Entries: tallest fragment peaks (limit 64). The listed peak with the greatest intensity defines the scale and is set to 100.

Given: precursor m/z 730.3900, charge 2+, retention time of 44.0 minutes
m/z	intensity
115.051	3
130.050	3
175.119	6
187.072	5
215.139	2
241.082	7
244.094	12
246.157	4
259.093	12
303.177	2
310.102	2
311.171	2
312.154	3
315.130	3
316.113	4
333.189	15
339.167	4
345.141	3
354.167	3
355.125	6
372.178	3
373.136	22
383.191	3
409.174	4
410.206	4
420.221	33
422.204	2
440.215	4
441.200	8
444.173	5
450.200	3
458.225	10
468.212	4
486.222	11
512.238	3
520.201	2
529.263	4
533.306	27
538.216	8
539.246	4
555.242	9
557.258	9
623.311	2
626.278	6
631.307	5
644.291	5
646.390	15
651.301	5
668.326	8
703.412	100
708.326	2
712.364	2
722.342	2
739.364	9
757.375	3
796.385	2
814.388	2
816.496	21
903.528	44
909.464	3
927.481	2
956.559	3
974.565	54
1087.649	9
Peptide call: GGEEIASIGILSSAR
Match confidence: very high
Modifications: none
Species: Homo sapiens
Observed mass: 1458.765 Da
Order taken from the database: none
Fragment assignments:
b2+: 115.051
y1+: 175.119
internal-GE: 187.072
internal-EE-H2O: 241.082
b3+: 244.094
y2+: 246.157
internal-EE: 259.093
internal-GEE: 316.113
y3+: 333.189
a4+: 345.141
internal-EEI-H2O: 354.167
b4-H2O+: 355.125
internal-EEI: 372.178
b4+: 373.136
y4+: 420.221
a5+: 458.225
b5-H2O+: 468.212
b5+: 486.222
a6+: 529.263
y5+: 533.306
b6-H2O+: 539.246
b6+: 557.258
b7-H2O+: 626.278
b7+: 644.291
y6+: 646.390
y7+: 703.412
b8-H2O+: 739.364
b8+: 757.375
b9-H2O+: 796.385
y8+: 816.496
y9+: 903.528
b10-H2O+: 909.464
b10+: 927.481
y10-H2O+: 956.559
y10+: 974.565
y11+: 1087.649

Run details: Sample organism: Homo sapiens. Peptides were fragmented with HCD.